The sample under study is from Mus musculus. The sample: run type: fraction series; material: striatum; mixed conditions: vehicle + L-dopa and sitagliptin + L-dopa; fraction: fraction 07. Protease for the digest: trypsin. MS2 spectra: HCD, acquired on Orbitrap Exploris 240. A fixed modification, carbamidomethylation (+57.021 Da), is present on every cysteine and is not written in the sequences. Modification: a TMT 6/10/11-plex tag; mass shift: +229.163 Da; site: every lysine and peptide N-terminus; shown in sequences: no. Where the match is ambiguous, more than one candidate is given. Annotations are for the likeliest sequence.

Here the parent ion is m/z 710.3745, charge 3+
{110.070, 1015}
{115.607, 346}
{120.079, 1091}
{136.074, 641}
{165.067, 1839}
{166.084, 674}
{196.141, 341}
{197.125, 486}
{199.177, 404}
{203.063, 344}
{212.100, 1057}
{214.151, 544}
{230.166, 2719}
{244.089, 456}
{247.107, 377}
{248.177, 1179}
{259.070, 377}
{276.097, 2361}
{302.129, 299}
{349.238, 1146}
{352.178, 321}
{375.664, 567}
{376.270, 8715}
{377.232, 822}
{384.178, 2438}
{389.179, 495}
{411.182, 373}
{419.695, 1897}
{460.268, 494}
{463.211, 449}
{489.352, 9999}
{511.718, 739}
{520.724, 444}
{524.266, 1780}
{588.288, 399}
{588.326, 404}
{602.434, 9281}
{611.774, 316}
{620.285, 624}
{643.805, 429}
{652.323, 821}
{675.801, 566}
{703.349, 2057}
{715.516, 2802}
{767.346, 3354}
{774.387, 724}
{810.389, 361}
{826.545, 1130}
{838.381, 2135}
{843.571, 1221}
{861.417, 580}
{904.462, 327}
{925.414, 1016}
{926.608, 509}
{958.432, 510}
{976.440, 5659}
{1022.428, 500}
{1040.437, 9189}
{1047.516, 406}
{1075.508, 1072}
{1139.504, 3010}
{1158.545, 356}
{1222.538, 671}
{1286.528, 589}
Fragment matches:
120.08: imm F
203.06: int. SD
230.17: tag ion
244.09: int. QD
247.11: int. VM[+15.9949]
276.10: int. M[+15.9949]Q
302.13: int. SDV
349.24: a1
376.27: y1
377.23: b1
389.18: int. M[+15.9949]QL
460.27: b2-CH4SO
489.35: y2
524.27: b2
588.33: b3-CH4SO
602.43: y3
652.32: b3
703.35: b4-CH4SO
715.52: y4
767.35: b4
774.39: b5-CH4SO
810.39: a5
826.55: y5-NH3
838.38: b5
843.57: y5
861.42: b6-CH4SO
925.41: b6
926.61: y6-CH4SO
976.44: b7-CH4SO
1022.43: b7-H2O
1040.44: b7
1075.51: b8-CH4SO
1139.50: b8
1222.54: b9-CH4SO
1286.53: b9
Best match: FM[+15.9949]QDASDVM[+15.9949]QLLLK, 99%
Precursor mass error: -13.9 ppm
Share of listed intensity explained: 80%
Backbone bonds with an ion: 13 of 13
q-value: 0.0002
Source protein: Importin-5 (Ipo5, Q8BKC5)
Neutral mass: 2128.102 Da
Stretches of unproven order: none